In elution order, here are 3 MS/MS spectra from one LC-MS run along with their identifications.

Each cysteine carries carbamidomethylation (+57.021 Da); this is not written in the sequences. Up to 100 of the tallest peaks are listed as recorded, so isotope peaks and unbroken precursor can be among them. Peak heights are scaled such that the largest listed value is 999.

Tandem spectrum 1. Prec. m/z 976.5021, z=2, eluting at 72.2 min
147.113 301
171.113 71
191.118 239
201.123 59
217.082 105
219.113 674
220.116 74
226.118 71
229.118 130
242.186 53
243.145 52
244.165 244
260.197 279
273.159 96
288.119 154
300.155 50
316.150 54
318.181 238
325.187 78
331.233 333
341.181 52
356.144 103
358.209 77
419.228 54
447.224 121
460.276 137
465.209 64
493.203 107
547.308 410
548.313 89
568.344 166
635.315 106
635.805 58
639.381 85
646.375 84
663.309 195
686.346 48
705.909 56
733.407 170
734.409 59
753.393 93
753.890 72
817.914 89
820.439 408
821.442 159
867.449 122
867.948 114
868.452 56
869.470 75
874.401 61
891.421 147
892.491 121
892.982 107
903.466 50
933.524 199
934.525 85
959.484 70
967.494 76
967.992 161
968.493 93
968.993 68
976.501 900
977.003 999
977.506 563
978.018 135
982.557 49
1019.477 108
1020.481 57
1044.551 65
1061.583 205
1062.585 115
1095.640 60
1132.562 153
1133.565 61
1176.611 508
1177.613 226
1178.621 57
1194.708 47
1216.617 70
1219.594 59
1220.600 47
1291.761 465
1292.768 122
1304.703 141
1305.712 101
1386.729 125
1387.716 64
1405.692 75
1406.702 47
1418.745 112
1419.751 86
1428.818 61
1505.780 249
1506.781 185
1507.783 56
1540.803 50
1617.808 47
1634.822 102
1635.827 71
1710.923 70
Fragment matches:
y1	147.113
y2	260.197
y3	331.233
y4	460.276
y5	547.308
y6	646.375
y7	733.407
y8	820.439
y9	933.524
y10	1061.583
y11	1176.611
y12	1304.703
y13	1418.745
y14	1505.780
y14^2+	753.393
y15	1634.822
y15^2+	817.914
y16^2+	867.449
b2	219.113
b3	318.181
b4	447.224
b8	891.421
b9	1019.477
b10	1132.562
b11	1219.594
b13	1405.692
y2-18	242.186
y10-17	1044.551
y15-17	1617.808
b8-17	874.401
a2	191.118
a4	419.228
p-18^2+	967.494
p-17^2+	967.992
p^2+	976.501
internal-AV	171.113
internal-LS	201.123
internal-ES	217.082
internal-VE	229.118
internal-NK	243.145
internal-SEA	288.119
internal-AVE	300.155
internal-VES	316.150
b2 13C	220.116
y5 13C	548.313
y7 13C	734.409
y14^2+ 13C	753.890
y8 13C	821.442
y16^2+ 13C	867.948
y16^2+ 13C2	868.452
y9 13C	934.525
p-17^2+ 13C	968.493
p-17^2+ 13C2	968.993
p^2+ 13C	977.003
p^2+ 13C2	977.506
b9 13C	1020.481
y10 13C	1062.585
b10 13C	1133.565
y11 13C	1177.613
y11 13C2	1178.621
b11 13C	1220.600
y12 13C	1305.712
b13 13C	1406.702
y13 13C	1419.751
y14 13C	1506.781
y14 13C2	1507.783
y15 13C	1635.827
Best match: FAVESNKDQLSSVSEALK (prob. 0.99)
Matched intensity: 77%; Bond coverage: 16 of 17; Protein match: C-type lectin domain-containing protein (LOC127359033, A0A8P4KMY6); Species: Dicentrarchus labrax; Residues whose order the peaks leave open: F1-A2

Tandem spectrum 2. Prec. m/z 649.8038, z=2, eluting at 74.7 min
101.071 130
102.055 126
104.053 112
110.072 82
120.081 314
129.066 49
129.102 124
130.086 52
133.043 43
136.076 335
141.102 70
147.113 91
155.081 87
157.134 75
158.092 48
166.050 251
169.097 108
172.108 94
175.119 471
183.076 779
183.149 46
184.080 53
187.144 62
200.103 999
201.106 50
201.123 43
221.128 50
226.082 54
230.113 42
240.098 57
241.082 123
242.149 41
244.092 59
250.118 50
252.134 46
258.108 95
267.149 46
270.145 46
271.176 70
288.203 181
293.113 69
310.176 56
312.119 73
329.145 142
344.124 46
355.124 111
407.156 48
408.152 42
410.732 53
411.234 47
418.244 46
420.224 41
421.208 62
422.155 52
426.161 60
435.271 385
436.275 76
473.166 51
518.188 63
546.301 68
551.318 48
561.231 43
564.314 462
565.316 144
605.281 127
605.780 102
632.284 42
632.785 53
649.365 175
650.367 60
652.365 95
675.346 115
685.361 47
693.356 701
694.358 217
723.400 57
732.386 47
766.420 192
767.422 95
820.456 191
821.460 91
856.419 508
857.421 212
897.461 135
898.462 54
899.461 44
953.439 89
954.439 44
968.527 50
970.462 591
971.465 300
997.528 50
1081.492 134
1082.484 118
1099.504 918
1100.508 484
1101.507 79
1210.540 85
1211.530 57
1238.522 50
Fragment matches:
y1	175.119
y8	856.419
y9	970.462
y10	1099.504
b3	200.103
b4	329.145
y1-17	158.092
y9-17	953.439
y10-18	1081.492
y12-17	1210.540
y12-18^2+	605.281
b5-17	426.161
a3	172.108
internal-AGE-18	240.098
internal-AGE	258.108
E immonium	102.055
b3 13C	201.106
y12-18^2+ 13C	605.780
y8 13C	857.421
y9-17 13C	954.439
y9 13C	971.465
y10 13C	1100.508
y10 13C2	1101.507
Best match: AAGENDAPSVPDR (prob. 0.90)
Matched intensity: 41%; Bond coverage: 4 of 12; Protein match: SUMO specific peptidase 7b (LOC127378724, A0A8P4KN97); Species: Dicentrarchus labrax; Residues whose order the peaks leave open: A1-G3, D6-D12
Probable co-eluting peptide: VNGRPLEMVEPATLQYK (3+, m/z 649.01): y1 147.113, y2 310.176, y4 551.318, y5 652.365, y6 723.400, b7 766.420, y7 820.456, b8 897.461

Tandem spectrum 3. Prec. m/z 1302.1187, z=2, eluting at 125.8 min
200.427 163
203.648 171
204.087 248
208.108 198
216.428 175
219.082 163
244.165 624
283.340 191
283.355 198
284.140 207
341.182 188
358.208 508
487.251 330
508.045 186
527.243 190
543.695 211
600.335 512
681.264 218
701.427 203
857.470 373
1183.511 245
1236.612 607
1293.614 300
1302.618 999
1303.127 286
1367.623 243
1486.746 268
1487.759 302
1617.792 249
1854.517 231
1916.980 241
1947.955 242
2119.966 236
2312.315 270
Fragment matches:
y2	244.165
y3	358.208
y4	487.251
y5	600.335
y8	857.470
y11	1236.612
y13	1486.746
y14	1617.792
b12	1367.623
y3-17	341.182
p-17^2+	1293.614
internal-PW	284.140
y13 13C	1487.759
Best match: APWSMDANLMHISYESGILENPK (prob. 0.90)
Matched intensity: 47%; Bond coverage: 8 of 22; Residues whose order the peaks leave open: A1-L9, H11-I12, S13-E15, S16-I18, P22-K23

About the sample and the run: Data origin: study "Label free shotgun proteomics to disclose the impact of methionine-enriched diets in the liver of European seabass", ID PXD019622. Species sampled: Dicentrarchus labrax. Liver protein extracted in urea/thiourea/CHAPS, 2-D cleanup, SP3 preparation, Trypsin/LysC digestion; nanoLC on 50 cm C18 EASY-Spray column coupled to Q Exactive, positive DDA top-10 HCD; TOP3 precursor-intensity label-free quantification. Conditions of this sample: material: liver; time: 85 days of feeding. Protein cleavage by trypsin. The experiment used Q Exactive as its mass spectrometer.